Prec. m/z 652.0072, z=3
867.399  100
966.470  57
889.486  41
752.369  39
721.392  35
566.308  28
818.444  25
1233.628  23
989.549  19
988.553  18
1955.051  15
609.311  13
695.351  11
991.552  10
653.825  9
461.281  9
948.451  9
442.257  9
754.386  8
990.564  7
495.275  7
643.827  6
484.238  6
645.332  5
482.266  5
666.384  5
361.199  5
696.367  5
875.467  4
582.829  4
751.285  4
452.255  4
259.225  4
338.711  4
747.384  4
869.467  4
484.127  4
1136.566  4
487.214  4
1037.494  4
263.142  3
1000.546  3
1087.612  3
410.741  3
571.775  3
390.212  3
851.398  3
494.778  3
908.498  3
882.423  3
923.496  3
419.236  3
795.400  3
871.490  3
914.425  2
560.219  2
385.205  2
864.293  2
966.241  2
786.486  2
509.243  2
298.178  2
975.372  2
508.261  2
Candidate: VFK[hydroxyisobutyryl]M[Oxidation]IPAVVDGEFFPR
Estimated confidence: 0.25
Observed mass: 1953.000 Da
Peak annotations:
- y3, 419.236
- y4, 566.308
- y5, 695.351
- y6, 752.369
- y7, 867.399
- y8, 966.470
- y10, 1136.566
- y11, 1233.628
- y13++, 747.384
- b3, 461.281
- b5, 721.392
- b5++, 361.199
- b6, 818.444
- b7, 889.486
- b8, 988.553
- b8++, 494.778
- b9, 1087.612
- y8-H2O, 948.451
- b7-H2O, 871.490
- int. AVVD, 385.205
- int. FK[hydroxyisobutyryl]M[Oxidation], 509.243
- b8 iso1, 989.549

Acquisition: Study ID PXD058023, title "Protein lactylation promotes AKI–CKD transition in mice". Material from Mus musculus was analysed. Kidney tissue ground in liquid nitrogen and lysed in 8 M urea with deacetylase inhibitors (NAM, TSA). Proteins reduced with DTT, alkylated with iodoacetamide and digested with trypsin. Lactyl-lysine peptides enriched, analysed by LC-MS/MS on a timsTOF Pro. Sample details: material: kidney. The digest was prepared with trypsin. The data come from timsTOF Pro. The software merged each recognised isotope cluster into one peak at charge 1.